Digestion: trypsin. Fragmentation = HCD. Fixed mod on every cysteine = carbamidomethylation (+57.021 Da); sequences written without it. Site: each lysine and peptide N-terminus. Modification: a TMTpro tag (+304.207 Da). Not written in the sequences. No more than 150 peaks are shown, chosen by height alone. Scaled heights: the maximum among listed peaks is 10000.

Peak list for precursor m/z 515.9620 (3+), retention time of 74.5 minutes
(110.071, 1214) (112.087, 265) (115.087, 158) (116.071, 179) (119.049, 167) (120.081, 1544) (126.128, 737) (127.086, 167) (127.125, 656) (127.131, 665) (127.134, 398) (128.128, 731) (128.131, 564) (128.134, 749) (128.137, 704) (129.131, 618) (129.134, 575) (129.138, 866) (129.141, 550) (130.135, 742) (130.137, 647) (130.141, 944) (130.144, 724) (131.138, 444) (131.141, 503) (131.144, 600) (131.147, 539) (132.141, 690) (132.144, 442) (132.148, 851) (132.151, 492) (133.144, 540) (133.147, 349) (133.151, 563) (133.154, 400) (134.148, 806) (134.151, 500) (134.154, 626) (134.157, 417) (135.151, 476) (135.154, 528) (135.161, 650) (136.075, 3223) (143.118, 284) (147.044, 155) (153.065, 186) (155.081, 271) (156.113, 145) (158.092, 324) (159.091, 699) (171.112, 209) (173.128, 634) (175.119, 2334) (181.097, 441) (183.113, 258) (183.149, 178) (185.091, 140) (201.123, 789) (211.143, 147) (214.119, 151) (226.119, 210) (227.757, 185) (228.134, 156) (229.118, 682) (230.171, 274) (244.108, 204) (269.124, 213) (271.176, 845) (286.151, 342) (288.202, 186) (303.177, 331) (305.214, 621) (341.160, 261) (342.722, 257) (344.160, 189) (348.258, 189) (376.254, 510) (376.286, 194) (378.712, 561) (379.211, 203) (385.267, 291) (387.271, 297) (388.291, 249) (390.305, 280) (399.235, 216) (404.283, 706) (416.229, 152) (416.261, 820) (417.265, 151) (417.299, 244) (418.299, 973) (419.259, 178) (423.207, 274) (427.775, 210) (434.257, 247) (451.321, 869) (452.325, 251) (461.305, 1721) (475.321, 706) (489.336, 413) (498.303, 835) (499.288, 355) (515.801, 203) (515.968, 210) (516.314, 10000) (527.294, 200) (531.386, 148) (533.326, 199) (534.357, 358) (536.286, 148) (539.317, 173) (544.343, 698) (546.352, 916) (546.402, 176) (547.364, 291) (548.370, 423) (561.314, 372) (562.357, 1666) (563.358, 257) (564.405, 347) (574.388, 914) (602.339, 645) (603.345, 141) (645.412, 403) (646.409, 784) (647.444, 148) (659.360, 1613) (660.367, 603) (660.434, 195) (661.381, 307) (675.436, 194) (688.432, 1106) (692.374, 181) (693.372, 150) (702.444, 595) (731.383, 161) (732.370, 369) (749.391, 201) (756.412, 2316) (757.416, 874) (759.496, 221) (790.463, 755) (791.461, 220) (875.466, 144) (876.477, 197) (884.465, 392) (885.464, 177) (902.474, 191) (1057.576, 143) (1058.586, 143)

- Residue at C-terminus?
  R, that is, arginine.

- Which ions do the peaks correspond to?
  175.12	y1 +R
303.18	y2 +Q
416.26	y3 +L
602.34	y4 +W
659.36	y5 +G
756.41	y6 +P
378.71	y6^2+
536.29	y9^2+ +SLD
418.30	b1 +L
475.32	b2 +G
562.36	b3 +S
675.44	b4 +L
790.46	b5 +D
158.09	y1-NH3
286.15	y2-NH3
399.24	y3-NH3
544.34	b3-H2O
390.31	a1
534.36	a3
647.44	a4
341.16	int PGW
112.09	imm R-NH3
159.09	imm W
305.21	intact tag
126.13	tag reporter
127.13	tag reporter
127.13	tag reporter
127.13	tag reporter
128.13	tag reporter
128.13	tag reporter
128.13	tag reporter
128.14	tag reporter
129.13	tag reporter
129.13	tag reporter
129.14	tag reporter
129.14	tag reporter
130.14	tag reporter
130.14	tag reporter
130.14	tag reporter
130.14	tag reporter
131.14	tag reporter
131.14	tag reporter
131.14	tag reporter
131.15	tag reporter
132.14	tag reporter
132.14	tag reporter
132.15	tag reporter
132.15	tag reporter
133.14	tag reporter
133.15	tag reporter
133.15	tag reporter
133.15	tag reporter
134.15	tag reporter
134.15	tag reporter
134.15	tag reporter
134.16	tag reporter
135.15	tag reporter
135.15	tag reporter
135.16	tag reporter
379.21	y6^2+ iso1
417.27	y3 iso1
563.36	b3 iso1
603.35	y4 iso1
660.37	y5 iso1
757.42	y6 iso1
791.46	b5 iso1

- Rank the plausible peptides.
  LGSLDPGWLQR [0.99]